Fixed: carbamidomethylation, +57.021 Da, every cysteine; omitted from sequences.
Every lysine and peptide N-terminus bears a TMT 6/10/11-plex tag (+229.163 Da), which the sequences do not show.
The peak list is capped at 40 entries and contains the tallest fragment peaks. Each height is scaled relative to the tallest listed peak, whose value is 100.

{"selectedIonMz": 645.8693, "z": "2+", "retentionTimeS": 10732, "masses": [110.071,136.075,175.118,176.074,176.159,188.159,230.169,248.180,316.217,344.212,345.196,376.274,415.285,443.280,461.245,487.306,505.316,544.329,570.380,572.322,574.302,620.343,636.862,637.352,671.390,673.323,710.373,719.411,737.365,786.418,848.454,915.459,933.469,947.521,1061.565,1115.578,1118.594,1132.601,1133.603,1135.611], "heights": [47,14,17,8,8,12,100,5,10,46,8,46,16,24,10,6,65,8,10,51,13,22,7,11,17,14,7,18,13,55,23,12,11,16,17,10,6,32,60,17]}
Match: NVEVDEK, near certain
Elemental formula: C50[13C]8H97N11[15N]2O19
Error: +0.6 ppm
Explained intensity: 62%
Backbone bonds with an ion: 6 of 6
From protein: Uncharacterized protein (CHLRE_16g685573v5, A8JBB0)
Residues: 286-292
Species: Chlamydomonas reinhardtii
Precursor neutral mass: 1289.724 Da
Fragment ions:
230.169: intact tag
316.217: a1
344.212: b1
376.274: y1
415.285: a2
443.280: b2
487.306: y2-H2O
505.316: y2
544.329: a3
572.322: b3
620.343: y3
636.862: p-H2O²⁺
637.352: p-NH3²⁺
671.390: b4
719.411: y4
786.418: b5
848.454: y5
915.459: b6
947.521: y6
Further peaks fit a co-eluting peptide: DATGYLEGSHPDNTAR (3+, m/z 644.98): y1 175.118, y4 461.245, b4 574.302, y6 673.323, b5 737.365

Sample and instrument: The biological source of the sample is Chlamydomonas reinhardtii. Sample details: method: TMT 6-plex, Q Exactive Plus. Digestion: trypsin. The spectra were recorded with HCD fragmentation.